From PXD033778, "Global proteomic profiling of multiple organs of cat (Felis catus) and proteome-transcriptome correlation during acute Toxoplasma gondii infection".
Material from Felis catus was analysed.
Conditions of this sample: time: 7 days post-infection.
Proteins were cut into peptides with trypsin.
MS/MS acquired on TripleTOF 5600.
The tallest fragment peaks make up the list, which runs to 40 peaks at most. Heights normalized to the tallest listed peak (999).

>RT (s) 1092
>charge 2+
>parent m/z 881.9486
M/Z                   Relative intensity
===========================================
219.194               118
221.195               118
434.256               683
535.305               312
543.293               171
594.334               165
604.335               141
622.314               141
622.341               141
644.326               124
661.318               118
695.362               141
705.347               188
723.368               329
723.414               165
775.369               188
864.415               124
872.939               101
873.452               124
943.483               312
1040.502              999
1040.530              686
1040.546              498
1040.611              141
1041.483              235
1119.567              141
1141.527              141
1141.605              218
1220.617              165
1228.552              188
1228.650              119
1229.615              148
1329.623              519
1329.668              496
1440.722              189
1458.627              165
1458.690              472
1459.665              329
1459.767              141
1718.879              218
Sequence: [+304.2054]-ETSTPPAMTPSSPR
Posterior probability: 99%
Molecular formula: C67[13C]7H123N20[15N]O26S | Theoretical neutral mass: 1761.8874 Da | Precursor mass error: -2.7 ppm | Share of listed intensity explained: 39% | Backbone bonds with an ion: 8 of 13 | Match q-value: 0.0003 | From protein: Nascent polypeptide-associated complex subunit alpha, muscle-specific form-like (NUP214, A0ABI7X7G9) | Residues: 1123-1136 | Order not fixed by the main ion series: P6-A7, P10-R14
Identified fragments:
543.293	y5+
644.326	y6+
775.369	y7+
943.483	y9+
1040.530	y10+
1329.668	y13+
434.256	b1+
535.305	b2+
622.341	b3+
1119.567	b8+
1220.617	b9+
604.335	b3-H2O+
594.334	a3+
872.939	p-H2O++
873.452	p-NH3++